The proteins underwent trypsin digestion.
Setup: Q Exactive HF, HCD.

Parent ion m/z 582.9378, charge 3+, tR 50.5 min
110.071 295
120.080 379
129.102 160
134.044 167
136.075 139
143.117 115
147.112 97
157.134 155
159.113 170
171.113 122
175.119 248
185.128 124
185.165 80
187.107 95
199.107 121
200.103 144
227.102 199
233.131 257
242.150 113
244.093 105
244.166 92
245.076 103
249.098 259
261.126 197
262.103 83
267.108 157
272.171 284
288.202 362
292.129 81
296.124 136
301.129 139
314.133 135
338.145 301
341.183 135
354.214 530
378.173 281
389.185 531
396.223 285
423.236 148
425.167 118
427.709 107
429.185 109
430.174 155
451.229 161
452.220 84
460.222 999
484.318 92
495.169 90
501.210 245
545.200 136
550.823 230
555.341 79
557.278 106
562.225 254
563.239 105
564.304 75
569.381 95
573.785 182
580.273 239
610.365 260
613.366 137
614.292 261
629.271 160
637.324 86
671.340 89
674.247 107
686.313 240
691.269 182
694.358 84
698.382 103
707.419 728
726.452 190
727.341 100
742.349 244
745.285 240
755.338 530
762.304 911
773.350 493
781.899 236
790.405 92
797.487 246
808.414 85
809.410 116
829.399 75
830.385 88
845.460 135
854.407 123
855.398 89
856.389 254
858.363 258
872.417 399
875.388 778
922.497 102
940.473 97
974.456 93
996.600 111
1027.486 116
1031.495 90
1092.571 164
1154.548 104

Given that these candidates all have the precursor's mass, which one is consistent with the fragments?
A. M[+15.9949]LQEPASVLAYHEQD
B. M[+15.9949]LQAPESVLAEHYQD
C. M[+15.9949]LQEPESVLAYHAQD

Pick B, M[+15.9949]LQAPESVLAEHYQD.

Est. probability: 0.99
Peak labels:
b4 460.222
y6 762.304
y7 875.388
b3 389.185
b7-H2O 755.338
b7 773.350
b8 872.417
int(AEH) 338.145
immonium H 110.071
b4-CH4SO 396.223
y7-NH3 858.363
a2 233.131
y4 562.225
int(AEHY) 501.210
b6 686.313
y6-NH3 745.285
b2 261.126
y5 691.269
y1 134.044
int(LAEH) 451.229
int(EHY) 430.174
immonium Y 136.075
y4-NH3 545.200
int(PES-H2O) 296.124
int(PES) 314.133
b8-H2O 854.407
y3 425.167
int(HYQ) 429.185
y5-NH3 674.247
b5 557.278
y2-H2O 244.093
y2-NH3 245.076
y8 974.456
b8-NH3 855.398
b8-CH4SO 808.414
y2 262.103